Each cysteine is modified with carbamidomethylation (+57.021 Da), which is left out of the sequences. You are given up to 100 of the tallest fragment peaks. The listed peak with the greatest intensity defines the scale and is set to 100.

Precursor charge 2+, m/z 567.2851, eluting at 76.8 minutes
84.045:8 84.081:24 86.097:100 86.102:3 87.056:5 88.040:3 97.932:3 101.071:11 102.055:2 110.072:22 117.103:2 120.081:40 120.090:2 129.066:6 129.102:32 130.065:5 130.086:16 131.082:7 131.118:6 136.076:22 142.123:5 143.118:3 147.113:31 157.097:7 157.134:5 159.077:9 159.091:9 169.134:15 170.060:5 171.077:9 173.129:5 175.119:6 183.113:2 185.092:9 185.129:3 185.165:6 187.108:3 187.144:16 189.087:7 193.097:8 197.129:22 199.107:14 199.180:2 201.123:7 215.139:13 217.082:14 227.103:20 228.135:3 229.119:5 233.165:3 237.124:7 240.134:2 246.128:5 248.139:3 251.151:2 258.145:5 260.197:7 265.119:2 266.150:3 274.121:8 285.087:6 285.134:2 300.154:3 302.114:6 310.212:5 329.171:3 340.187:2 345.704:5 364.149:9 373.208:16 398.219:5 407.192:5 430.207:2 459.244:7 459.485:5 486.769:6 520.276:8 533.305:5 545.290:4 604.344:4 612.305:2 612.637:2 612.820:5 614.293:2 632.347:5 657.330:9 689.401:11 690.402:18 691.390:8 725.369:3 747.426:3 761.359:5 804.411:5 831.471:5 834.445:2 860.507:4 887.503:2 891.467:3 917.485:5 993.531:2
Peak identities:
  147.113 y1
  373.208 y3
  520.276 y4
  657.330 y5
  329.171 y5²⁺
  917.485 y7
  459.244 y7²⁺
  217.082 b2
  364.149 b3
  614.293 b5
  761.359 b6
  129.102 y1-H2O
  130.086 y1-NH3
  258.145 y2-H2O
  189.087 a2
  398.219 internal FLH
  545.290 internal FLHF
  84.045 immonium E-H2O
  84.081 immonium K-NH3
  86.097 immonium L/I
  88.040 immonium D
  102.055 immonium E
  110.072 immonium H
  120.081 immonium F
Candidate peptides: {"TDFLHFPEK": 0.99}
Modified residues: none
Error: +0.3 ppm
Share of listed intensity explained: 45%
Backbone bonds with an ion: 6 of 8
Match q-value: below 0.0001
Protein: Alpha-1,4 glucan phosphorylase (NEMVEDRAFT_v1g246875, A7SR65)
Position in protein: 329-337
Measured neutral mass: 1132.556 Da

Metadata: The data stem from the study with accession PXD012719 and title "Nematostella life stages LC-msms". The sample originates from Nematostella vectensis. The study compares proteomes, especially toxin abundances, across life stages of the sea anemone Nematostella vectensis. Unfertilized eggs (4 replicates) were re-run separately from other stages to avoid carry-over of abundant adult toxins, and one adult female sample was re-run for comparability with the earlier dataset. The proteins had been digested by trypsin. Note that the data were acquired on Q Exactive with HCD fragmentation.